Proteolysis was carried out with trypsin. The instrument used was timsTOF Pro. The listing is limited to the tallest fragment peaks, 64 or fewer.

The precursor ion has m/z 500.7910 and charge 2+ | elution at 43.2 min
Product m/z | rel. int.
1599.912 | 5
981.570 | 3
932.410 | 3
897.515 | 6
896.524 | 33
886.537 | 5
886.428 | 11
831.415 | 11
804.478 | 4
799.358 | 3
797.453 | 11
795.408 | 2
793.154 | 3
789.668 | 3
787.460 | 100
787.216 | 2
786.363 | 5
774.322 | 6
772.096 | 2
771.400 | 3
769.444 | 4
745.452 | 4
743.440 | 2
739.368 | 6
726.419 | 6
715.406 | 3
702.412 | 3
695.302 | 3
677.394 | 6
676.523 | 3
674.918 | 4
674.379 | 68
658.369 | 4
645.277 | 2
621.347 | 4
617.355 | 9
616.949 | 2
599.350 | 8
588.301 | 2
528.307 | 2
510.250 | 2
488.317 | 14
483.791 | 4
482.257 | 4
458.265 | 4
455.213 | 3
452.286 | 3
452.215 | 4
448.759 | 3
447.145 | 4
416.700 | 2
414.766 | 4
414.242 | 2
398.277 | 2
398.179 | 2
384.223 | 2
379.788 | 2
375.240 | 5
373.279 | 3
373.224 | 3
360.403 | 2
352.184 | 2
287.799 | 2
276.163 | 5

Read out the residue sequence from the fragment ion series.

Neutral precursor mass: 999.567 Da, from m/z 500.7910 at charge 2+.

y series, read from the C-terminus, starting from water plus a proton (19.018):
y2 276.163: +257.145 = tentatively E + K, or R + T, order unknown
y3 375.240: +99.077 = V
y4 488.317: +113.077 = L/I
y5 617.355: +129.038 = E
y6 674.379: +57.024 = G
y7 787.460: +113.081 = L/I
y8 886.537: +99.077 = V
From: last y ion; to: whole peptide (MH+); difference: 114.04 = N

Partial sequence: NVLGELV[gap 257.145]. L is written for L/I.

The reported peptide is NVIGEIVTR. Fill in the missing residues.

TR accounts for the 257.145 gap (calc. 257.149).
Total: 999.571 Da calculated, 999.567 Da from the precursor.

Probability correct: 0.99
What each peak is:
y2 276.163
y3 375.240
y4 488.317
y5 617.355
y6 674.379
y7 787.460
y8 886.537
b4 384.223
y5-H2O 599.350
y7-H2O 769.444